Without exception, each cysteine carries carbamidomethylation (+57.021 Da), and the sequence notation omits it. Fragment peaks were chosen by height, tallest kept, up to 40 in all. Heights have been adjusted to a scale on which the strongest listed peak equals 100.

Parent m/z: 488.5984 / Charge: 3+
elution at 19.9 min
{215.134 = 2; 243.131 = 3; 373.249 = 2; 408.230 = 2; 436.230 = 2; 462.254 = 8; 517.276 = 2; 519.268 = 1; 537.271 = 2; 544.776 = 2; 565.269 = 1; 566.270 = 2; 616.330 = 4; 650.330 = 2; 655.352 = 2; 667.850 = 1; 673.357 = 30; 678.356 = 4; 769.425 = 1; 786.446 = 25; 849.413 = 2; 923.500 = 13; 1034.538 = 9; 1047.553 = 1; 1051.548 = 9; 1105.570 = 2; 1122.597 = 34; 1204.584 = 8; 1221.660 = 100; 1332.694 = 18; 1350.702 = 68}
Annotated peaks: 215.134 = a2 | 243.131 = b2 | 373.249 = y3 | 436.230 = int(VAQH) | 462.254 = y8++ | 517.276 = y9-H2O++ | 537.271 = b10-H2O++ | 616.330 = y5 | 655.352 = y6-H2O | 673.357 = y6 | 678.356 = b6 | 769.425 = y7-NH3 | 786.446 = y7 | 923.500 = y8 | 1034.538 = y9-NH3 | 1051.548 = y9 | 1105.570 = y10-NH3 | 1122.597 = y10 | 1221.660 = y11 | 1332.694 = y12-H2O | 1350.702 = y12
Matches:
- LEVAQHLGENVVR, very high, 99%
Modified residues: none
Monoisotopic mass: 1462.7892 Da
Matched intensity: 94%
Backbone bonds with an ion: 9 of 12
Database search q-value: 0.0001
Neutral mass: 1462.773 Da

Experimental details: The specimen is from Periconia digitata. Conditions of this sample: strain: Y3 (CNCM I-4278); material: mycelium. The digestion used trypsin. Note that the instrument was timsTOF Pro.